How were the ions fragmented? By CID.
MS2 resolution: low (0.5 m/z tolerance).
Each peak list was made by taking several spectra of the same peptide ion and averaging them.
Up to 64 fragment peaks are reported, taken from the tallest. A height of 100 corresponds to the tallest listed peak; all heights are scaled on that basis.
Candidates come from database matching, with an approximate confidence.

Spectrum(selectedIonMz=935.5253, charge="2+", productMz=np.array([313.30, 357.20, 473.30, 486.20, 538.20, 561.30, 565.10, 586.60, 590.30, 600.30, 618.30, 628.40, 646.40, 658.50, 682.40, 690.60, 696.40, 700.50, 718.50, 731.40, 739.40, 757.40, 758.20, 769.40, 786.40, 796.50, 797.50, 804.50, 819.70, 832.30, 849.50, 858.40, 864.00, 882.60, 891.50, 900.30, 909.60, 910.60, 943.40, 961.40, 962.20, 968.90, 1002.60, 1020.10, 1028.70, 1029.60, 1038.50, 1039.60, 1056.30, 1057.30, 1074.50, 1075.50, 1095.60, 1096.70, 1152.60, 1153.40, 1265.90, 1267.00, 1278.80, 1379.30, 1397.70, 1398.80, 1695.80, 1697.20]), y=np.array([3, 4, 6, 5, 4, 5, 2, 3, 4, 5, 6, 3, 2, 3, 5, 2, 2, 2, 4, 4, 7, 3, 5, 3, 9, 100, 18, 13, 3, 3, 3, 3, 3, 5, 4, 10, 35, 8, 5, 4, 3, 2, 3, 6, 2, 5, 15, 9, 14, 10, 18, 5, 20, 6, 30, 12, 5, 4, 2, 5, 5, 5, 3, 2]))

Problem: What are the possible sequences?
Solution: ETLSSSLGWIPLINALR
Estimated confidence: 99%
Not ruled out: nothing close

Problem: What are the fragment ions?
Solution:
- y7, 796.50
- y8, 909.60
- y10, 1152.60
- y9, 1095.60
- y7 13C, 797.50
- b10, 1074.50
- y10 13C, 1153.40
- y8 13C, 910.60
- y4, 473.30
- y9 13C, 1096.70
- y11, 1265.90
- y6-NH3, 682.40
- b9-H2O, 943.40
- b10 13C, 1075.50
- b13, 1397.70
- b13 13C, 1398.80
- y11 13C, 1267.00
- b9, 961.40
- b8-H2O, 757.40
- b16, 1695.80